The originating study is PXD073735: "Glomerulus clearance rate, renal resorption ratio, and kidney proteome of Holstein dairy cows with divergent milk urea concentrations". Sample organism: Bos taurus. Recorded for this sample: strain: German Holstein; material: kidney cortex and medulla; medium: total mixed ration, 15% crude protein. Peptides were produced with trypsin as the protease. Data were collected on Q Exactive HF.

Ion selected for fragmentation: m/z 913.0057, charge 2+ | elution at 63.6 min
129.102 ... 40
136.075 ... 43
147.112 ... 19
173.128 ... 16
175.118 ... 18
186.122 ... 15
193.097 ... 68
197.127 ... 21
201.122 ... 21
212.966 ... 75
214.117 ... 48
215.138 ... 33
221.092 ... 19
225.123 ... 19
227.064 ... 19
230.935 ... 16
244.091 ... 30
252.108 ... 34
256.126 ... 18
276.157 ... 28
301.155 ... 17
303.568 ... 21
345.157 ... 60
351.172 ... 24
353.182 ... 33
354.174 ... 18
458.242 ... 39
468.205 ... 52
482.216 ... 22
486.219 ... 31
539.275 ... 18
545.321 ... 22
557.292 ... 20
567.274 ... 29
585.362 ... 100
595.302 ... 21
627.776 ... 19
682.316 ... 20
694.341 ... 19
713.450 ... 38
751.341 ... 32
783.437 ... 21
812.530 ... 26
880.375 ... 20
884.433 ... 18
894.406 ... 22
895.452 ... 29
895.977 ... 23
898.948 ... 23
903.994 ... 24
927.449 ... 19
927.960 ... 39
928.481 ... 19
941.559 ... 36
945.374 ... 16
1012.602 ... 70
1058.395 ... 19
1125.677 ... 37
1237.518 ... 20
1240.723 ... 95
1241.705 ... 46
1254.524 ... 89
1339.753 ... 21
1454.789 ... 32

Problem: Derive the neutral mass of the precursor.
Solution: M = (m/z − 1.00728) × 2 = 1823.997 Da.

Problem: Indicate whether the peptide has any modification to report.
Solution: No, none to report.

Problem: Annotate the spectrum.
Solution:
  147.112 y1
  276.157 y2
  585.362 y5
  713.450 y6
  812.530 y7
  941.559 y8
  1012.602 y9
  1125.677 y10
  1240.723 y11
  1454.789 y13
  486.219 b4
  884.433 b8
  129.102 y1-H2O
  783.437 y14-NH3^2
  225.123 b2-H2O
  353.182 b3-H2O
  468.205 b4-H2O
  567.274 b5-H2O
  682.316 b6-H2O
  215.138 a2
  903.994 precursor-H2O^2

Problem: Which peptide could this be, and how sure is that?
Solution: ELQDVDLAEVKPLVEK 99%

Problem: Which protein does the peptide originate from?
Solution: Protein NDRG1 (NDRG1, Q3SYX0), residues 4 to 19.